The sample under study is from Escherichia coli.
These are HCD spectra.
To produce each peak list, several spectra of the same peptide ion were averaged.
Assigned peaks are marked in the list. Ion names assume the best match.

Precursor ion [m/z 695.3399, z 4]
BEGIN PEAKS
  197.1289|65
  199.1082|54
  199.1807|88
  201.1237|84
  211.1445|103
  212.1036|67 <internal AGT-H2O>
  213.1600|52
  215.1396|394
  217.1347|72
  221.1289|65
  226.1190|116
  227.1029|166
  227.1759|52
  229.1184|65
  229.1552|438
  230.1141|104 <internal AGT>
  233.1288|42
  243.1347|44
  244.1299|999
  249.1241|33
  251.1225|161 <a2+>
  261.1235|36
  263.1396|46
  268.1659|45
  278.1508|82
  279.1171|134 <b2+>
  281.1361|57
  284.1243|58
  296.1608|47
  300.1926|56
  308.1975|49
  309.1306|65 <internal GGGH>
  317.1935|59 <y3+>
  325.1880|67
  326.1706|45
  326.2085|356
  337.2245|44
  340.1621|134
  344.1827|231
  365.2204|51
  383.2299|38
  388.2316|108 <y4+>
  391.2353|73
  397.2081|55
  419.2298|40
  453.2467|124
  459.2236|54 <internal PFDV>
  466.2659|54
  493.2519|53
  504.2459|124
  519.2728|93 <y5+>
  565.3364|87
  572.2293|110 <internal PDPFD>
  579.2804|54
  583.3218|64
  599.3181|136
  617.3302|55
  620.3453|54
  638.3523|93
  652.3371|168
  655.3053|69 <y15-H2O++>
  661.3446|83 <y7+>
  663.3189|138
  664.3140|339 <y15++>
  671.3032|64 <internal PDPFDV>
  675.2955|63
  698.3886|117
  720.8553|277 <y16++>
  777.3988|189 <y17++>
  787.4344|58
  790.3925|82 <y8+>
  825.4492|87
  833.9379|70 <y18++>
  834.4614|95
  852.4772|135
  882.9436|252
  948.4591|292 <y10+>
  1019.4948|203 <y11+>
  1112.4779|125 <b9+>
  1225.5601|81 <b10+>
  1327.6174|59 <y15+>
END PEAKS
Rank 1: MFYPDPFDVIIIGGGHAGTEAAMAAAR - 90%
PTMs: none | Chemical formula: C125H188N32O36S2 | Calculated monoisotopic mass: 2777.3305 Da | Bond coverage: 12 of 26 | From protein: tRNA uridine 5-carboxymethylaminomethyl modification enzyme MnmG (mnmG, P0A6U3) | Order not fixed by the main ion series: M1-F2, Y3-V9, G13-H16, G18-T19, A25-R27